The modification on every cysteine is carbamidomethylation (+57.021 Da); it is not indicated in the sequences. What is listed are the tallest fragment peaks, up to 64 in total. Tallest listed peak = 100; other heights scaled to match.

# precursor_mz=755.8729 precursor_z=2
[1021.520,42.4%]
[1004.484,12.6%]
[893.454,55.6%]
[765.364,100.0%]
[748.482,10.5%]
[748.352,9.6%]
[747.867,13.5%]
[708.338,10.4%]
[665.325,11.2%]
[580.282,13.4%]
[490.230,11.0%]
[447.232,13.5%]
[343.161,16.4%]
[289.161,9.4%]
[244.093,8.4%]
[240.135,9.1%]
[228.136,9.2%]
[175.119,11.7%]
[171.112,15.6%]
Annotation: y1 +R 175.119; y2 +N 289.161; y4 +YQ 580.282; y5 +Q 708.338; y6 +G 765.364; y7 +K 893.454; y7++ 447.232; y8 +Q 1021.520; b2 +GL 171.112; b3 +G 228.136; b4 +D 343.161; b5 +F 490.230; y8-NH3 1004.484
Putative peptide: GLGDFQKGQYQNR
Match confidence: 99%
Alternatives: nothing close
Modifications: none | Elemental formula: C65H99N21O21 | Calculated mass: 1509.7324 Da | Bonds covered: 10 of 12 | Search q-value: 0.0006 | Order not shown by the fragments: G1-L2, Y10-Q11

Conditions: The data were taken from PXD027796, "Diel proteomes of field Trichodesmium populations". Sample details: organism: Trichodesmium; material: colonies of mixed morphology; setting: open ocean surface, subtropical Atlantic; extract: SDS protein extract, tryptic digest. Peptides were generated by digestion with trypsin. MS instrument: Q Exactive HF.